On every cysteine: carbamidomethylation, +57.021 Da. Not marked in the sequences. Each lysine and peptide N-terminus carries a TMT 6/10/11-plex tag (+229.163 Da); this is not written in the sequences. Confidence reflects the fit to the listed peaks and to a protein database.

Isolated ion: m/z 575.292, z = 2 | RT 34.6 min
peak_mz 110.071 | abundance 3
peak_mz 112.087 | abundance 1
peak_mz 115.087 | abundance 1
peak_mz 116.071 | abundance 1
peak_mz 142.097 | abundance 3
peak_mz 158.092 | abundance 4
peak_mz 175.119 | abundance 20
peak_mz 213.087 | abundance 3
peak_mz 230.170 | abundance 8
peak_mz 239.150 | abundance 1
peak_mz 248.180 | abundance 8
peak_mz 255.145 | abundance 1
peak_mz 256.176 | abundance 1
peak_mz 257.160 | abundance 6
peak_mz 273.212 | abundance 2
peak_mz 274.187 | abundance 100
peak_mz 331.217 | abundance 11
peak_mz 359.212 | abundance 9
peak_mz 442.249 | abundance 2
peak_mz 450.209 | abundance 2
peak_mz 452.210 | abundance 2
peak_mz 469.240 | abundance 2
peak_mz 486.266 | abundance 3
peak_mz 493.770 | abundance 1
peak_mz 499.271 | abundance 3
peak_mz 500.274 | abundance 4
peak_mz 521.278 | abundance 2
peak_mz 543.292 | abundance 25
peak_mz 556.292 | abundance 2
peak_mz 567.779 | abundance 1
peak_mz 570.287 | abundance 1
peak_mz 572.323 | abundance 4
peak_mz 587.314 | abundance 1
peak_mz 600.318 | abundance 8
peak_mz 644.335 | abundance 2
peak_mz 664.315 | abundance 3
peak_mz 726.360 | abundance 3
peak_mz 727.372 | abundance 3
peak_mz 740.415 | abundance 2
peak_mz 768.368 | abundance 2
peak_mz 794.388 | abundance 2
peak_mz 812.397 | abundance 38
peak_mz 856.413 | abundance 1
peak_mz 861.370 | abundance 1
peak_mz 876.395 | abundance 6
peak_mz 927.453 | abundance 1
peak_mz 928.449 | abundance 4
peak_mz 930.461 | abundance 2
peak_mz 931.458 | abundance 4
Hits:
1) EM[Oxidation]GTPDVR - 99%
Modified residues: oxidation on M2 | Formula: C44[13C]4H81N12[15N]O17S | Explained intensity: 81% | Bonds covered: 6 of 7 | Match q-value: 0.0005 | From protein: Large ribosomal subunit protein eL31 (Rpl31, P62900) | Protein positions: 56-63 | Taxon: Mus musculus | Neutral mass: 1148.569 Da | Order not fixed by the main ion series: P5-D6
Peak annotations:
- 274.187: y(2)+
- 812.397: b(6)-CH4SO+
- 543.292: p-CH4SO++
- 175.119: y(1)+
- 331.217: a(1)+
- 359.212: b(1)+
- 230.170: tag ion
- 600.318: b(4)-CH4SO+
- 876.395: b(6)+
- 257.160: y(2)-NH3+
- 158.092: y(1)-NH3+
- 213.087: int(PD)
- 727.372: y(7)-CH4SO+
- 499.271: b(3)-CH4SO+
- 664.315: b(4)+
- 486.266: y(4)+
- 469.240: y(4)-NH3+
- 442.249: b(2)-CH4SO+
- 644.335: y(6)+
- 112.087: imm R-NH3
- 570.287: y(5)-NH3+
- 587.314: y(5)+
- 256.176: y(2)-H2O+

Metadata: The sample material stems from Mus musculus. Sample conditions: material: primary lung fibroblasts; tmt channels: control, hypoosmotic, hyperosmotic, low temperature, high temperature (duplicates) mixed in one run. Protease for the digest: trypsin. Spectra were recorded on Q Exactive using HCD fragmentation.